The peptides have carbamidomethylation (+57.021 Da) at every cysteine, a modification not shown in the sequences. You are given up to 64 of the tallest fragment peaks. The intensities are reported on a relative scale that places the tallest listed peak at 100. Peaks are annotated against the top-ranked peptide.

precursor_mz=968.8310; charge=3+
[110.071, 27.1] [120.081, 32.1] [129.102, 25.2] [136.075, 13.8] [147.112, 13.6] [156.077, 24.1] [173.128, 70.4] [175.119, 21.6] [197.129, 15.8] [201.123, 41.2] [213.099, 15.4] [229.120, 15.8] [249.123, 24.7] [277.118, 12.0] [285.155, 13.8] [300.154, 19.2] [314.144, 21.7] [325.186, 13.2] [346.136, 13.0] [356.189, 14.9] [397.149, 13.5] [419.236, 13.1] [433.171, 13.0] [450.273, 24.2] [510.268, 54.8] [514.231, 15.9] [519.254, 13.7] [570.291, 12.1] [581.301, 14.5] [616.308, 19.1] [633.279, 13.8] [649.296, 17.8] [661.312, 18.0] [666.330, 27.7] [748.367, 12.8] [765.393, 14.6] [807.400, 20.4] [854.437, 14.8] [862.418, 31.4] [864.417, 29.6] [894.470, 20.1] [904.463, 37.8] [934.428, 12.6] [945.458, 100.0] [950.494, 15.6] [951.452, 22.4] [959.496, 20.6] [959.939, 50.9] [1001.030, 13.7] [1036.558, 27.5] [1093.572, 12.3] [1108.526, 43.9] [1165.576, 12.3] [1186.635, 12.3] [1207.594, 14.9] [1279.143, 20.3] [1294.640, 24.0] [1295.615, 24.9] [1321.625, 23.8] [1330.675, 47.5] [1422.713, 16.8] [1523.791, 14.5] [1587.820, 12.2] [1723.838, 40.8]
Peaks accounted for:
y_1 +H	156.077
y_2 +G	213.099
y_3 +T	314.144
y_5 +PV	510.268
y_6 +A	581.301
y_8 +PE	807.400
y_9 +G	864.417
y_13	1330.675
y_15 +EK	1587.820
y_17^2+ +SI	894.470
y_19^2+ +NV	1001.030
y_20^2+ +A	1036.558
y_25^2+	1279.143
b_2 +SI	201.123
a_2	173.128
int. ANV	285.155
int. DAL	300.154
imm H	110.071
imm F	120.081
Leading candidate: SIFGEDALANVSIEKPIQQGPEAPVTGH
Confidence: confident
Next best: none in contention
Calculated mass: 2903.4665 Da
Intensity explained: 35%
Cleavages seen: 14 of 27
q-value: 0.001
Species: Bos taurus
Peptide ends: one end was not made by the enzyme
Residues the ladder does not order: S1-I2, G4-L8, N10-V11, S12-I13, E14-K15, P16-Q19, P21-E22, P24-V25

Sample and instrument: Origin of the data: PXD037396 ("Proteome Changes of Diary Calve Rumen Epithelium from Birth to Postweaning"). Origin (species): Bos taurus. The study follows how the rumen epithelium of dairy calves changes in protein make-up from birth to after weaning. Male Holstein calves were sampled at day 0, 30, 60 and 90 of age, five per age. Their rumen epithelium was profiled by label-free shotgun proteomics. The sample: strain: Holstein; material: rumen epithelium. Digested with trypsin. Instrument: Q Exactive HF, HCD.